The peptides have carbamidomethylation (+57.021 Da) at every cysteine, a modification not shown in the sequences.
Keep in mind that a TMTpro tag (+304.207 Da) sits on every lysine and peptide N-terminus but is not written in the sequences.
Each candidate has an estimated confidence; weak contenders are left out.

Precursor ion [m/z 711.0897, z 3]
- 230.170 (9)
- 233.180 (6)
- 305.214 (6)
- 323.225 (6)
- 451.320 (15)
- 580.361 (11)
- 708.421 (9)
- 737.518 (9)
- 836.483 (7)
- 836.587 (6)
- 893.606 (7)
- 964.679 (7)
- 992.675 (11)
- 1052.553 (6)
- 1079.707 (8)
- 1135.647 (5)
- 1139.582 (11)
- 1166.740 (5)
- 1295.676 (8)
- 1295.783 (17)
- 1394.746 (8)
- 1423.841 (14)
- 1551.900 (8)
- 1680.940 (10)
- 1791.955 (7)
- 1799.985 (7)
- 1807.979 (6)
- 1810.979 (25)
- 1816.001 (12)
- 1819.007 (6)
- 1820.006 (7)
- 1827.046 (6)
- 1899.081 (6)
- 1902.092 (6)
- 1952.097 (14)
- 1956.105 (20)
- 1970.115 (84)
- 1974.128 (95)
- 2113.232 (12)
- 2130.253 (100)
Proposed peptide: KVGVSSEQQEK
Assignment confidence: confident, 99%
Matched intensity: 29%
Cleavages seen: 10 of 10
Observed mass: 2130.247 Da
Order not fixed by the main ion series: none
Matched peaks:
m/z 1295.783: b(7)
m/z 451.320: y(1)
m/z 1423.841: b(8)
m/z 992.675: b(4)
m/z 1139.582: y(7)
m/z 580.361: y(2)
m/z 1680.940: b(10)
m/z 708.421: y(3)
m/z 737.518: b(1)
m/z 1295.676: y(9)
m/z 1551.900: b(9)
m/z 1079.707: b(5)
m/z 1394.746: y(10)
m/z 893.606: b(3)
m/z 836.483: y(4)
m/z 964.679: a(4)
m/z 305.214: intact tag
m/z 836.587: b(2)
m/z 1052.553: y(6)
m/z 1166.740: b(6)

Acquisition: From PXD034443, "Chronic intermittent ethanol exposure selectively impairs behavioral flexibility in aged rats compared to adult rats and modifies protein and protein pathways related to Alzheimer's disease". This one is from Rattus norvegicus. Sample details: material: hippocampus; time: aged (70 weeks old at start); tmt mix: ethanol gavage and water gavage rats; fraction: 8. Digestion: trypsin. Acquired on Q Exactive HF.